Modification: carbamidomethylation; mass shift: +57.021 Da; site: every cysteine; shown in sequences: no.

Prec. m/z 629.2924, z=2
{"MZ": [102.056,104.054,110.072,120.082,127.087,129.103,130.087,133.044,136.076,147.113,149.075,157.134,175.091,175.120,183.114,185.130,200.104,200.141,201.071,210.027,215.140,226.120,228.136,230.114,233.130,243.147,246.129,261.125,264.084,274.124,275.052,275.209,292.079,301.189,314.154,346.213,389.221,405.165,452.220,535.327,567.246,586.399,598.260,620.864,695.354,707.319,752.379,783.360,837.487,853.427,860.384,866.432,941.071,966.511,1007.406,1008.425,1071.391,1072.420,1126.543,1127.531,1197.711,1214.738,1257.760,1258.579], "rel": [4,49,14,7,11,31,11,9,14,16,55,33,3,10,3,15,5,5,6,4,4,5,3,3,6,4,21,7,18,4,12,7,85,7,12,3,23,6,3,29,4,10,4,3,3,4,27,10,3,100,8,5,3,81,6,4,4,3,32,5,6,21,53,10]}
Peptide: MCITGCPYKK - high
Molecular formula: C53H88N14O15S3; Precursor error: -1.1 ppm; Backbone bonds with an ion: 8 of 9; Source protein: nitrate reductase (quinone) (narH, A0A144I235); Protein's organism: Enterobacter cloacae; Precursor neutral mass: 1256.570 Da; Residues the ladder does not order: P7-Y8
Explained peaks: {"immonium M": 104.054, "y1-H2O": 129.103, "y1-NH3": 130.087, "immonium C(cam)": 133.044, "immonium Y": 136.076, "y1": 147.113, "internal IT": 215.140, "internal PY-CO": 233.130, "internal CI-CO": 246.129, "internal PY": 261.125, "a2": 264.084, "internal CI": 274.124, "y2": 275.209, "b2": 292.079, "internal PYK": 389.221, "b3": 405.165, "y4": 535.327, "y5": 695.354, "y6": 752.379, "y7": 853.427, "y8": 966.511, "y9": 1126.543}

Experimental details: This one is from Enterobacter cloacae. Sample details: strain: ATCC 23355; material: cell lysate; extract: streptavidin enrichment of click-labelled proteins. The enzyme used for digestion was trypsin. The instrument used was Q Exactive Plus. Processing: isotope clusters collapsed and converted to charge 1; other peaks left as measured.